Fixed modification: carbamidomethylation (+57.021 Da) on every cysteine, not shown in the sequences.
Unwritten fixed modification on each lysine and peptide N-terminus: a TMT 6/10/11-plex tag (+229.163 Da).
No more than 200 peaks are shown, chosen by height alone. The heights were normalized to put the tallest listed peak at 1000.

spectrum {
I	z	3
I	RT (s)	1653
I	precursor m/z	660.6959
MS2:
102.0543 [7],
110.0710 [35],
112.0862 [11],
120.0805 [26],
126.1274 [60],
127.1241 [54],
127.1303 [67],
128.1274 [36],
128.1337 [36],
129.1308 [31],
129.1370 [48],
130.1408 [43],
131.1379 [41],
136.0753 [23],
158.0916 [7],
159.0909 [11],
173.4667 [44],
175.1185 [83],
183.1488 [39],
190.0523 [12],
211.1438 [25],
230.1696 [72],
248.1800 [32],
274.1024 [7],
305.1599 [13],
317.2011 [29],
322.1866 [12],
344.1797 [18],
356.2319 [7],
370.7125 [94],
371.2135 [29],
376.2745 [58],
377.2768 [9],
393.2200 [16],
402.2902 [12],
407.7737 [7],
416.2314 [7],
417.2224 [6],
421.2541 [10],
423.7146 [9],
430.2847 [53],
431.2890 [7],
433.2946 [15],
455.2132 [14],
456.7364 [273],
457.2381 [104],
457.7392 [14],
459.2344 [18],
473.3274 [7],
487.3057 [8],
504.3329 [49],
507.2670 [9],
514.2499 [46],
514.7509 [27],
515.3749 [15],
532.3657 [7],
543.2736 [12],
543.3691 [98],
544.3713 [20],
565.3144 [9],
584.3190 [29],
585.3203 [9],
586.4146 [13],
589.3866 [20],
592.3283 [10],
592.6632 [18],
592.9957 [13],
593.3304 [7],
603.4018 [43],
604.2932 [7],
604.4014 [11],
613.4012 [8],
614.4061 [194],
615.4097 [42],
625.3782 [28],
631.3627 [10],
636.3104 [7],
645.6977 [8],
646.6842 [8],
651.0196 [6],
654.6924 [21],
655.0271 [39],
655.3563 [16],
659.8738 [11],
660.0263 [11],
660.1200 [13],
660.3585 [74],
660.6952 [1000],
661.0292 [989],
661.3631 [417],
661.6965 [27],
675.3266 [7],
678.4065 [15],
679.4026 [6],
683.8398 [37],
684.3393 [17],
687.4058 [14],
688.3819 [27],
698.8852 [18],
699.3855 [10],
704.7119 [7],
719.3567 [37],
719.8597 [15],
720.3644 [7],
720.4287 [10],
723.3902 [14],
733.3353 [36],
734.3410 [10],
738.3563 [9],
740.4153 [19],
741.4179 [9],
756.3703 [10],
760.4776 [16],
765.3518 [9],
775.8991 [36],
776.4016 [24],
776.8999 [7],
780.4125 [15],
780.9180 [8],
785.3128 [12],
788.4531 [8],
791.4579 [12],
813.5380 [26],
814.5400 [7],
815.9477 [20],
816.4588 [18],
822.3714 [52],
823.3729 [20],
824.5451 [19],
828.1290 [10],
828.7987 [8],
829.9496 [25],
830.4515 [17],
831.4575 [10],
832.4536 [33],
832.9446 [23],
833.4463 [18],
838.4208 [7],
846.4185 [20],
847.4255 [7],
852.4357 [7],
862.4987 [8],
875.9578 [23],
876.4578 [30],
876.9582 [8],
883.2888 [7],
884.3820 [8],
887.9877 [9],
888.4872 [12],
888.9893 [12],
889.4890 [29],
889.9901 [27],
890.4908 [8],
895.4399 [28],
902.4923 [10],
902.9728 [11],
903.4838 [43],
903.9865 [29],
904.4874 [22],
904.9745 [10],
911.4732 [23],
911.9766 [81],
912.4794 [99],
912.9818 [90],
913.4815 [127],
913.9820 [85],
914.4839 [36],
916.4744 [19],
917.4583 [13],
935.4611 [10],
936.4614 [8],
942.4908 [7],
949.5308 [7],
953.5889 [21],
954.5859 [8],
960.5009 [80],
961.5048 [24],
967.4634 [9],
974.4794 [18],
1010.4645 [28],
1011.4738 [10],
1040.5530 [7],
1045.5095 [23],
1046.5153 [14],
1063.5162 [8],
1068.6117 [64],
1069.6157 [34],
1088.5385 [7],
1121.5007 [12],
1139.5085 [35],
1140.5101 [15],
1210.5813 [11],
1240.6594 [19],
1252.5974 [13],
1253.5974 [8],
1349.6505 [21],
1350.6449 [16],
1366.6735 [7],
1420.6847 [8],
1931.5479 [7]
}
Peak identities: 102.05 (E immonium) | 112.09 (R-17 immonium) | 120.08 (F immonium) | 126.13 (reporter ion) | 127.12 (reporter ion) | 127.13 (reporter ion) | 128.13 (reporter ion) | 128.13 (reporter ion) | 129.13 (reporter ion) | 129.14 (reporter ion) | 130.14 (reporter ion) | 131.14 (reporter ion) | 136.08 (Y immonium) | 158.09 (y1-17) | 175.12 (y1) | 183.15 (int. PL-28) | 211.14 (int. PL) | 230.17 (tag ion) | 305.16 (y2-17) | 317.20 (b1) | 322.19 (y2) | 370.71 (y5^2) | 371.21 (y5^2 13C) | 402.29 (a2) | 421.25 (y3) | 430.28 (b2) | 431.29 (b2 13C) | 455.21 (int. PLED) | 456.74 (y7^2) | 457.24 (y7^2 13C) | 457.74 (y7^2 13C2) | 514.25 (y8^2) | 514.75 (y8^2 13C) | 515.37 (a3) | 543.37 (b3) | 544.37 (b3 13C) | 584.32 (y4) | 585.32 (y4 13C) | 586.41 (a4) | 614.41 (b4) | 615.41 (b4 13C) | 654.69 (p-18^3) | 655.03 (p-18^3 13C) | 655.36 (p-18^3 13C2) | 660.70 (p^3) | 661.03 (p^3 13C) | 661.36 (p^3 13C2) | 661.70 (p^3 13C3) | 675.33 (y11-17^2) | 683.84 (y11^2) | 684.34 (y11^2 13C) | 698.89 (b11^2) | 699.39 (b11^2 13C) | 719.36 (y12^2) | 719.86 (y12^2 13C) | 720.36 (y12^2 13C2) | 723.39 (y5-17) | 740.42 (y5) | 741.42 (y5 13C) | 775.90 (y13^2) | 776.40 (y13^2 13C) | 776.90 (y13^2 13C2) | 780.41 (b12^2) | 780.92 (b12^2 13C) | 824.55 (b6) | 829.95 (b13^2) | 830.45 (b13^2 13C) | 838.42 (y6-17) | 895.44 (y7-17) | 903.48 (b14^2) | 903.99 (b14^2 13C) | 904.49 (b14^2 13C2) | 953.59 (b7) | 954.59 (b7 13C) | 1010.46 (y8-17) | 1011.47 (y8-17 13C) | 1068.61 (b8) | 1069.62 (b8 13C) | 1139.51 (y9-17) | 1140.51 (y9-17 13C) | 1240.66 (b10) | 1252.60 (y10-17) | 1253.60 (y10-17 13C) | 1349.65 (y11-17) | 1350.64 (y11-17 13C) | 1366.67 (y11) | 1420.68 (y12-17)
Proposed peptide: SLIAPLEDGDRYVFR (99%)
Molecular formula: C87[13C]4H143N22[15N]O26
Monoisotopic mass: 1979.0679 Da
Precursor error: -1.0 ppm
Intensity explained: 70%
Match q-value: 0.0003
Protein: 60S ribosome subunit biogenesis protein NIP7 (CTHT_0022410, G0S435)
Measured neutral mass: 1979.066 Da

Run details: Derived from Thermochaetoides thermophila. Sample details: strain: CGMCC 3.17990; material: mycelium; medium: CCM medium; time: 3 days growth; temperature: 30, 50 and 55 °C mixed in one TMT set; fraction: 7. The digest was prepared with trypsin. Mass spectrometer Q Exactive Plus, fragmentation HCD.